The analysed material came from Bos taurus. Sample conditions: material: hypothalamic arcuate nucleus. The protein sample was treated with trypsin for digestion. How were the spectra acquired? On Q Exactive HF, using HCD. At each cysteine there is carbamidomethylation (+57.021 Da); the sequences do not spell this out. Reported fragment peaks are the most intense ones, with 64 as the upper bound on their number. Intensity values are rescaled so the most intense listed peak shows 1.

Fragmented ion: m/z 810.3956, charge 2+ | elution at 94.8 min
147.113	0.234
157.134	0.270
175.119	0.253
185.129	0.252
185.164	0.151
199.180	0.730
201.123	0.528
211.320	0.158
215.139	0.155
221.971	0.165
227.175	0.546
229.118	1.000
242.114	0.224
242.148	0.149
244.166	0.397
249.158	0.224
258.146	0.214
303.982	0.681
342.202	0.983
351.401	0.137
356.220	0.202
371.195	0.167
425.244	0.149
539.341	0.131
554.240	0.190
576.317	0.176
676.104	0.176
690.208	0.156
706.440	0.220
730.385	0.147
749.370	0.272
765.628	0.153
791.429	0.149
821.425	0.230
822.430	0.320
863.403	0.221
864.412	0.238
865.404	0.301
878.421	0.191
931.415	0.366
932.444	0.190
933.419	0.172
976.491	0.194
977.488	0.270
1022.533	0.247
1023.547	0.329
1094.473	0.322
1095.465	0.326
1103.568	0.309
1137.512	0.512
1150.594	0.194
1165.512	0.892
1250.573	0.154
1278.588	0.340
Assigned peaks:
147.113	y1
201.123	a2
229.118	b2
258.146	y2-18
342.202	b3
554.240	y4
931.415	y7
1094.473	y8
1165.512	y9
1278.588	y10
Plausible peptides: {"DLLIAYYDVDYEK": "99%"}
PTMs: none; Elemental formula: C76H110N14O25; Precursor mass error: -0.0 ppm; Matched intensity: 32%; Protein: Protein disulfide-isomerase A3 (PDIA3, P38657); Residues: 259-271; Observed mass: 1618.777 Da; Residues the ladder does not order: D1-L2, Y7-V9, D10-E12